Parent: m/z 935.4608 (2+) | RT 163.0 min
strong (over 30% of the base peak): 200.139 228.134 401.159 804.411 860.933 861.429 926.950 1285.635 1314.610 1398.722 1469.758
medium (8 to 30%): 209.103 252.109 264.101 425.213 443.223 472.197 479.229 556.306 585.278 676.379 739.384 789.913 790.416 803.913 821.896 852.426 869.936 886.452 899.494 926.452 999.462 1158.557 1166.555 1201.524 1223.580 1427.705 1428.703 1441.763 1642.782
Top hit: NLSQILSDREEIAHNM (prob. 0.99)
Chemical formula: C77H128N24O28S
Theoretical neutral mass: 1868.9051 Da
Precursor error: +1.1 ppm
Explained intensity: 85%
Species: Homo sapiens
Neutral mass: 1868.907 Da
Residues whose order the peaks leave open: N1-L2, S3-Q4, S7-D8, R9-E11
Annotated peaks: 264.10 y2, 401.16 y3, 472.20 y4, 585.28 y5, 999.46 y8, 1201.52 y10, 1314.61 y11, 1427.71 y12, 1642.78 y14, 821.90 y14^2, 228.13 b2, 443.22 b4, 556.31 b5, 1285.64 b11, 1398.72 b12, 1469.76 b13, 803.91 b14^2, 860.93 b15^2, 425.21 b4-H2O, 852.43 b15-NH3^2, 200.14 a2, 1441.76 a13, 926.45 precursor-H2O^2, 926.95 precursor-NH3^2, 209.10 internal AH, 252.11 internal HN, 804.41 b14^2 M+1, 861.43 b15^2 M+1, 1428.70 y12 M+1

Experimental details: The sample is from Homo sapiens. Sample details: material: peripheral blood mononuclear cell nuclear extract; treatment: none (nuclear proteome); extract: nuclear extract, FASP digest; method: label-free, SAX fractionation; fraction: SAX pH 6. Fragmentation used: HCD.